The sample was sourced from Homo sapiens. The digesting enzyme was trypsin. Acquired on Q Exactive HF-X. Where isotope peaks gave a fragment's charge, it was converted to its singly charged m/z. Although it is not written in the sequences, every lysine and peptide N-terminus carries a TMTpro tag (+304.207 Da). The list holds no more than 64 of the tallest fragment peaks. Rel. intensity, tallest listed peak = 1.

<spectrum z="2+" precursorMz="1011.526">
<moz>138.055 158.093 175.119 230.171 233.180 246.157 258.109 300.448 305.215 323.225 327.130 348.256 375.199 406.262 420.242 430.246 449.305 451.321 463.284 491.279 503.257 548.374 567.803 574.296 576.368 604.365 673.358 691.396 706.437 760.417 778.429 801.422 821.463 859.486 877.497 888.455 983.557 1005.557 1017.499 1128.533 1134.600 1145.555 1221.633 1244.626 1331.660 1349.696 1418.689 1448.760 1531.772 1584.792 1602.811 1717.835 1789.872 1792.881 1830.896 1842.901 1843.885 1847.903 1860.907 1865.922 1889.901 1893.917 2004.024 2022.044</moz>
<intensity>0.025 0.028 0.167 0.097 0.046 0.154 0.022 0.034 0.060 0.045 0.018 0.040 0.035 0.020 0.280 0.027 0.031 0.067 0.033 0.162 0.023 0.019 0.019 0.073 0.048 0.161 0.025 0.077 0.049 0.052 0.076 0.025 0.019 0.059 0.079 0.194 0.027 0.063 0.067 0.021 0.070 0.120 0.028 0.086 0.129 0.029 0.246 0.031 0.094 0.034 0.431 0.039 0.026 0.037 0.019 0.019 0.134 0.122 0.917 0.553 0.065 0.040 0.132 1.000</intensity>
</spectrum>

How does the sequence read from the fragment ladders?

Taking the precursor at m/z 1011.526 with its charge of 2+, we get a neutral mass of 2021.037 Da.

The y ions, taken from the C-terminus, build up from water plus a proton (19.018):
y1 175.119: +156.101 = R
y2 246.157: +71.038 = A
y3 375.199: +129.042 = possibly E
y4 503.257: +128.058 = Q
y5 574.296: +71.039 = A
y6 673.358: +99.062 = V
y7 801.422: +128.064 = Q
y8 888.455: +87.033 = S
y9 1017.499: +129.044 = E
y10 1145.555: +128.056 = Q
y11 1244.626: +99.071 = V
y12 1331.660: +87.034 = S
y13 1418.689: +87.029 = S
y14 1531.772: +113.083 = L/I
y15 1602.811: +71.039 = A
Subtracting the last y ion from MH+: 419.23 = D with the terminal +304.21

b series (read from the N-terminus; start 1.007, a proton):
b1 420.242: +419.235 = D with the terminal +304.21
b2 491.279: +71.037 = A
b3 604.365: +113.086 = L/I
b4 691.396: +87.031 = S
b5 778.429: +87.033 = S
b6 877.497: +99.068 = V
b7 1005.557: +128.060 = Q
b8 1134.600: +129.043 = E
b9 1221.633: +87.033 = S
b10 1349.696: +128.063 = Q
b11 1448.760: +99.064 = V

These singly charged ions give only part of the sequence: DALSSVQESQVAQ<gap 129.042>AR. Each L may be isoleucine.

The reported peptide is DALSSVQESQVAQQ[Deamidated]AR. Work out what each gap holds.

Q[Deamidated] accounts for the 129.042 gap (calc. 129.043).
Its calculated mass is 2021.035 Da, and the precursor gives 2021.037.

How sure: 95%
Annotated peaks: 158.09 = y1-NH3+ | 175.12 = y1+ | 246.16 = y2+ | 258.11 = int. QE | 305.22 = intact tag | 375.20 = y3+ | 420.24 = b1+ | 463.28 = a2+ | 491.28 = b2+ | 503.26 = y4+ | 574.30 = y5+ | 576.37 = a3+ | 604.37 = b3+ | 673.36 = y6+ | 691.40 = b4+ | 760.42 = b5-H2O+ | 778.43 = b5+ | 801.42 = y7+ | 859.49 = b6-H2O+ | 877.50 = b6+ | 888.46 = y8+ | 1005.56 = b7+ | 1017.50 = y9+ | 1128.53 = y10-NH3+ | 1134.60 = b8+ | 1145.56 = y10+ | 1221.63 = b9+ | 1244.63 = y11+ | 1331.66 = y12+ | 1349.70 = b10+ | 1418.69 = y13+ | 1448.76 = b11+ | 1531.77 = y14+ | 1584.79 = y15-H2O+ | 1602.81 = y15+ | 1830.90 = b15-NH3+ | 2022.04 = precursor+